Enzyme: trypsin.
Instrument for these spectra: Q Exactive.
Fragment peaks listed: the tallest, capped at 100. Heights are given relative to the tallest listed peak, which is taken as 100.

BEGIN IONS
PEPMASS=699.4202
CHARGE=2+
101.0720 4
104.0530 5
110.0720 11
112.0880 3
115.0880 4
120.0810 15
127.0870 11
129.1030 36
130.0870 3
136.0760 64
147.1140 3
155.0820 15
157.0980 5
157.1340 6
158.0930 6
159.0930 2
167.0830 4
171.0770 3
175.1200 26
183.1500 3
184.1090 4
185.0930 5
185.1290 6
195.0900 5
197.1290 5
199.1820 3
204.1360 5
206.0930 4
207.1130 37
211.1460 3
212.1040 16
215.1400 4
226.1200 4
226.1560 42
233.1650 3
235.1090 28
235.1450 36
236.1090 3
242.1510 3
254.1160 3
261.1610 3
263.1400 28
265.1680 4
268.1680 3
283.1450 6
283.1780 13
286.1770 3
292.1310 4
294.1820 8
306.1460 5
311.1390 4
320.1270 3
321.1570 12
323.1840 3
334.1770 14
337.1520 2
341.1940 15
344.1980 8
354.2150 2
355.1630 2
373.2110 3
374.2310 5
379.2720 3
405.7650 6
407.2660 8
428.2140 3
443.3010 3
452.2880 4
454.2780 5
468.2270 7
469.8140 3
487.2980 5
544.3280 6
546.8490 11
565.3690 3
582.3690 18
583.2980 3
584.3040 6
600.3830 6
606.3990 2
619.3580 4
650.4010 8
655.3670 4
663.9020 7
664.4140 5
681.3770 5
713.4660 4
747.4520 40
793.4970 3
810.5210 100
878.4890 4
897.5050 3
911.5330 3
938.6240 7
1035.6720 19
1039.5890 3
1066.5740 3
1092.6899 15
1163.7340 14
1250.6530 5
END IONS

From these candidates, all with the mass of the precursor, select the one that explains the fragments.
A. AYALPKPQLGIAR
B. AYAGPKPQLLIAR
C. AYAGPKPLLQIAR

Candidate C. Series b and y, matched ions: 9 for A, 15 for B and 18 for C.

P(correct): 0.99
Fragment assignments: [(175.12, "y1"), (487.30, "y4"), (600.38, "y5"), (713.47, "y6"), (810.52, "y7"), (405.77, "y7++"), (938.62, "y8"), (469.81, "y8++"), (1035.67, "y9"), (1092.69, "y10"), (546.85, "y10++"), (1163.73, "y11"), (582.37, "y11++"), (663.90, "y12++"), (235.11, "b2"), (306.15, "b3"), (911.53, "b9"), (1039.59, "b10"), (158.09, "y1-NH3"), (793.50, "y7-NH3"), (334.18, "b7-H2O++"), (207.11, "a2"), (127.09, "internal GP-CO"), (155.08, "internal GP"), (157.13, "internal IA-CO"), (183.15, "internal PL-CO"), (185.13, "internal IA"), (211.15, "internal PL"), (226.12, "internal AGP"), (226.16, "internal PK"), (242.15, "internal LQ"), (283.18, "internal GPK"), (292.13, "internal YAG"), (354.22, "internal AGPK"), (452.29, "internal PLLQ"), (565.37, "internal PLLQI"), (101.07, "imm. Q"), (112.09, "imm. R-NH3"), (136.08, "imm. Y")]